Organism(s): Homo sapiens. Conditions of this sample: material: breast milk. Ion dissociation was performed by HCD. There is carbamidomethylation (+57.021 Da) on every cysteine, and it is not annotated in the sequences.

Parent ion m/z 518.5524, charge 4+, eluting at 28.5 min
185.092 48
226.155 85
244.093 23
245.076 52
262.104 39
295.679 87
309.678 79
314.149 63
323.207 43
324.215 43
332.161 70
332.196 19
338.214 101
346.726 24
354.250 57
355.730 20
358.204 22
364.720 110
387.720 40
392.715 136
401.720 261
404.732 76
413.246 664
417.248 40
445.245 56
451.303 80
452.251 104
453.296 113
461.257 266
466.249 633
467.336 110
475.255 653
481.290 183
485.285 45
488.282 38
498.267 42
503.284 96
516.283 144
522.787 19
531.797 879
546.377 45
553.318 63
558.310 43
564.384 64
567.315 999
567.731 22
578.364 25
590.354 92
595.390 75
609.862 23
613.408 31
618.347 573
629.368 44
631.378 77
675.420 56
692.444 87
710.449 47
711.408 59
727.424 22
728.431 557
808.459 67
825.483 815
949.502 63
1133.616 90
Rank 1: RPNLHPSFIAIPPKKIQD
Conf.: confident, 99%
Mods: none; Calculated mass: 2070.1738 Da; Error: +3.2 ppm; Explained intensity: 88%; Cleavages seen: 12 of 17; Source protein: Kappa-casein (CSN3, P07498); Precursor neutral mass: 2070.180 Da
Labelled peaks:
- 262.104: y2
- 503.284: y4
- 631.378: y5
- 728.431: y6
- 364.720: y6^2
- 825.483: y7
- 413.246: y7^2
- 727.424: y13^2
- 485.285: y13^3
- 481.290: b4
- 618.347: b5
- 309.678: b5^2
- 358.204: b6^2
- 401.720: b7^2
- 949.502: b8
- 475.255: b8^2
- 531.797: b9^2
- 1133.616: b10
- 567.315: b10^2
- 244.093: y2-H2O
- 245.076: y2-NH3
- 711.408: y6-NH3
- 808.459: y7-NH3
- 404.732: y7-NH3^2
- 392.715: b7-H2O^2
- 466.249: b8-H2O^2
- 522.787: b9-H2O^2
- 558.310: b10-H2O^2
- 453.296: a4
- 590.354: a5
- 185.092: PS internal
- 226.155: PK internal
- 314.149: PSF-H2O internal
- 323.207: PPK internal
- 332.161: PSF internal
- 332.196: FIA internal
- 354.250: PKK internal
- 445.245: PSFI internal
- 451.303: PPKK internal
- 467.336: PKKI internal
- 516.283: PSFIA internal
- 564.384: PPKKI internal
- 595.390: PKKIQ internal
- 629.368: PSFIAI internal
- 692.444: PPKKIQ internal